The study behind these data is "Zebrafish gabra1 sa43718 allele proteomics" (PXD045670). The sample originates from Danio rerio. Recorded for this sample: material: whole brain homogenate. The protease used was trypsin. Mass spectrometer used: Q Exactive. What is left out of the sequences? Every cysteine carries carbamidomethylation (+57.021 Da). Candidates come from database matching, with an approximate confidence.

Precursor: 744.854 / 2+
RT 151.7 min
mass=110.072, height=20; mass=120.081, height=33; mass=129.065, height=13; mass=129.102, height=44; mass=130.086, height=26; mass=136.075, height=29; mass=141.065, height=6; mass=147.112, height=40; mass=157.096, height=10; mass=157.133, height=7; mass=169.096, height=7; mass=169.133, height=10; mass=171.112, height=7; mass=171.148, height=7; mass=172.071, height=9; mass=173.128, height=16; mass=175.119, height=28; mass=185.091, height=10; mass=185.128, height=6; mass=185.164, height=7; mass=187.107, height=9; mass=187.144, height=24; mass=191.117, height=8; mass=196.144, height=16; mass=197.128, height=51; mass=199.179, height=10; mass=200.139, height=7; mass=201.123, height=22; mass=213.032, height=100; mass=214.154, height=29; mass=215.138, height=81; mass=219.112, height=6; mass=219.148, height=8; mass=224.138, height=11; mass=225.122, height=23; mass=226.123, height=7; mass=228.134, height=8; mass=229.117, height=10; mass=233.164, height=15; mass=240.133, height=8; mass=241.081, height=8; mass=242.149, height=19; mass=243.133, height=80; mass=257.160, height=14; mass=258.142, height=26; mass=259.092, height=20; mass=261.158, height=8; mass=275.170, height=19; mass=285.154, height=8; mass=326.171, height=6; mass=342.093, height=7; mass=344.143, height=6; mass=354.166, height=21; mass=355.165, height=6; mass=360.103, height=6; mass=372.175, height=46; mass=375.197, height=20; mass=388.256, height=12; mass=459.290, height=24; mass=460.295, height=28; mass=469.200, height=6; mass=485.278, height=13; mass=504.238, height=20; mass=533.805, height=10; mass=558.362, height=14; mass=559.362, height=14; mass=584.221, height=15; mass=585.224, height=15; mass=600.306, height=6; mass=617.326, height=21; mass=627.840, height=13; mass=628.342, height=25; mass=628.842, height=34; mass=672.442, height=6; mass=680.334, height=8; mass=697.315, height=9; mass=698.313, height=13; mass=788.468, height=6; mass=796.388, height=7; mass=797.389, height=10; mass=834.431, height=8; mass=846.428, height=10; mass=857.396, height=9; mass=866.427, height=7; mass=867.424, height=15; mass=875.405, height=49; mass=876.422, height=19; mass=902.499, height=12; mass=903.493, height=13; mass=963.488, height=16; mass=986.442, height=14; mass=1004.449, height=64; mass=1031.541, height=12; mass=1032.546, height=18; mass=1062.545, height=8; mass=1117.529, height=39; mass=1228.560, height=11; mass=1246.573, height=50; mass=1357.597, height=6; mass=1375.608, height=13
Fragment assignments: 175.119: y1 +R; 375.197: y3 +AE; 504.238: y4 +E; 617.326: y5 +L; 875.405: y7 +EE; 1004.449: y8 +E; 1117.529: y9 +L; 1246.573: y10 +E; 1375.608: y11 +E; 243.133: b2 +IE; 372.175: b3 +E; 857.396: y7-H2O; 986.442: y8-H2O; 1228.560: y10-H2O; 1357.597: y11-H2O; 225.122: b2-H2O; 354.166: b3-H2O; 215.138: a2
Candidate sequences:
1. IEELEEELEAER - 0.50
2. IEELEEEIEAER - 0.50
The I/L forms fit the peaks equally well.
Observed mass: 1487.693 Da